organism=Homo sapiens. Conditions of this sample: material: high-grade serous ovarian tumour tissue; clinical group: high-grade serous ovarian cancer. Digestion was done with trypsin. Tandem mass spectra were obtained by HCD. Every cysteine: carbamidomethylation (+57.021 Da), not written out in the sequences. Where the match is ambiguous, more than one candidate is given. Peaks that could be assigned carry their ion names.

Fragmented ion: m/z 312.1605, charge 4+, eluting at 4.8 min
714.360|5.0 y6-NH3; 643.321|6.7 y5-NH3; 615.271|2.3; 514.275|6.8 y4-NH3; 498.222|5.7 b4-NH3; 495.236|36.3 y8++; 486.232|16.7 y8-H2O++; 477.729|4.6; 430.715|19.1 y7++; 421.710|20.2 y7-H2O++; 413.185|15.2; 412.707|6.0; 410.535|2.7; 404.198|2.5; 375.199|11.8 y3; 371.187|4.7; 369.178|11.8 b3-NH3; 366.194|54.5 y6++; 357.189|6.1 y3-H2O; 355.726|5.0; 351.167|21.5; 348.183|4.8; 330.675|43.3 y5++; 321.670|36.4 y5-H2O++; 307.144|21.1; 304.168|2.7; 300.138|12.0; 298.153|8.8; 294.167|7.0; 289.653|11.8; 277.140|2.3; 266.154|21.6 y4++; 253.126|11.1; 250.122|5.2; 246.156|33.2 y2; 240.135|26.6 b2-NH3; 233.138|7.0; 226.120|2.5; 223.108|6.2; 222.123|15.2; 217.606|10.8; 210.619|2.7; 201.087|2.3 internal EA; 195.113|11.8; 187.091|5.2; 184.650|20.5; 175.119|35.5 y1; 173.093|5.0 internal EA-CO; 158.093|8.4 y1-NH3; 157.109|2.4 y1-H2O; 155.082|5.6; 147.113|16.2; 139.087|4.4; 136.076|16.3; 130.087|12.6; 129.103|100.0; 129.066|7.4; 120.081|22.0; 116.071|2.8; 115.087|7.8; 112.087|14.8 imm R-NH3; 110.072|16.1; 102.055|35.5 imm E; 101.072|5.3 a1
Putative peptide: QKEEAEREAR 0.99
Modified residues: none | Formula: C49H84N18O20 | From protein: Plectin (PLEC, Q15149) | Organism: Homo sapiens | Order not shown by the fragments: Q1-K2